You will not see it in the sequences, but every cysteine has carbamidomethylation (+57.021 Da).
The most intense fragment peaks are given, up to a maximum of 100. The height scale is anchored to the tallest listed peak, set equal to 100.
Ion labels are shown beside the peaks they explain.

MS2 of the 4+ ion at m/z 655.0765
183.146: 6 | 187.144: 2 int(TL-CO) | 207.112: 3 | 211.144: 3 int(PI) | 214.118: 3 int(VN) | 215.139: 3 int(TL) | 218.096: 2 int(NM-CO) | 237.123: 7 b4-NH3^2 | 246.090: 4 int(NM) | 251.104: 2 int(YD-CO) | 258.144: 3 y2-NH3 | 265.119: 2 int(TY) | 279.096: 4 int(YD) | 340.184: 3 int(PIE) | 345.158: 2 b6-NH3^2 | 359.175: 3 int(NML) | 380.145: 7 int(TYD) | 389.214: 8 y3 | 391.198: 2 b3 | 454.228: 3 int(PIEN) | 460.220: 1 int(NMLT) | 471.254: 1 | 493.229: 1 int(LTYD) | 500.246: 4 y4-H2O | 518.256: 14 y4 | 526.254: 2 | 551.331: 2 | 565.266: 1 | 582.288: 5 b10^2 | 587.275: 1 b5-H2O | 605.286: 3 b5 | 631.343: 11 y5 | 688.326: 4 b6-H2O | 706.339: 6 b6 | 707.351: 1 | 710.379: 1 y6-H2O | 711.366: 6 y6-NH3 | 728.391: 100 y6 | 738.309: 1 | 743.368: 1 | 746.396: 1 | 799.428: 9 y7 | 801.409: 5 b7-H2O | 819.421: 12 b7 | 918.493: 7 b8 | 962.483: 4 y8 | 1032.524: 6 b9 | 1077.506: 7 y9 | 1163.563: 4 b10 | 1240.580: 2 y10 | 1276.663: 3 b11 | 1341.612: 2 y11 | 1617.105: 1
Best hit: FKDVDTLVNMLTYDYAPIENQK (confidence 99%)
PTMs: none
Monoisotopic mass: 2616.2782 Da
Explained intensity: 93%
Bond coverage: 16 of 21
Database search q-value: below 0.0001
From protein: Mannose-6-phosphate isomerase (SMACR_06928, A0A8S8ZS65)
Location: 263-284

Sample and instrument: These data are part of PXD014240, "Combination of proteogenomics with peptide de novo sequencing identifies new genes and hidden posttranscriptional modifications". The origin of the sample is Sordaria macrospora. Digestion protease: trypsin.